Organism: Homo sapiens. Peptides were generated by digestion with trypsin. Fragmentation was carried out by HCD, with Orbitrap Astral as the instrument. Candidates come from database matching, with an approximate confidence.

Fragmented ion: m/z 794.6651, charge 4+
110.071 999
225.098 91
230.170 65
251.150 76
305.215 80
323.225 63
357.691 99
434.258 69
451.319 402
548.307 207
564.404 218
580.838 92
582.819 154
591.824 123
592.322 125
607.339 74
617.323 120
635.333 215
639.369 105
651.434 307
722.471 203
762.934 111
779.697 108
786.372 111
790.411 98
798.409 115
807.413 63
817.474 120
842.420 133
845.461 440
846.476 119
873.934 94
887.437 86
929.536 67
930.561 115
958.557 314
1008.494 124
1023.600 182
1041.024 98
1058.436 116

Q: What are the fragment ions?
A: y(1) +K[+304.2071] at 451.32, y(2) +L at 564.40, y(3) +S at 651.43, y(4) +A at 722.47, y(7) +SDV at 1023.60, y(8)++ +H at 580.84, y(16)++ at 1041.02, b(1) +[+304.2071]-E at 434.26, b(2) +N at 548.31, b(3) +S at 635.33, b(5) +PL at 845.46, b(6) +L at 958.56, b(8)++ +HS at 591.82, b(12)++ at 807.41, b(13)++ +C[+57.0215] at 887.44, b(15)++ +LE at 1008.49, b(20)+++ at 842.42, b(3)-H2O at 617.32, b(8)-H2O++ at 582.82, b(9)-H2O++ at 639.37, b(12)-H2O++ at 798.41, a(3) at 607.34, a(5) at 817.47, a(6) at 930.56, prec-NH3++++ at 790.41, internal HS at 225.10, internal LH at 251.15, H immonium at 110.07, whole tag at 305.22, b(8)++ 13C at 592.32

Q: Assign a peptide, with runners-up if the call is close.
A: [+304.2071]-ENSPLLHSIC[+57.0215]SAC[+57.0215]LEHSDVASLK[+304.2071] [firm, 99%]

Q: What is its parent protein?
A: Catenin alpha-3 (CTNNA3, Q9UI47), residues 213 to 235.

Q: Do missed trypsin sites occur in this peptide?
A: No missed cleavages.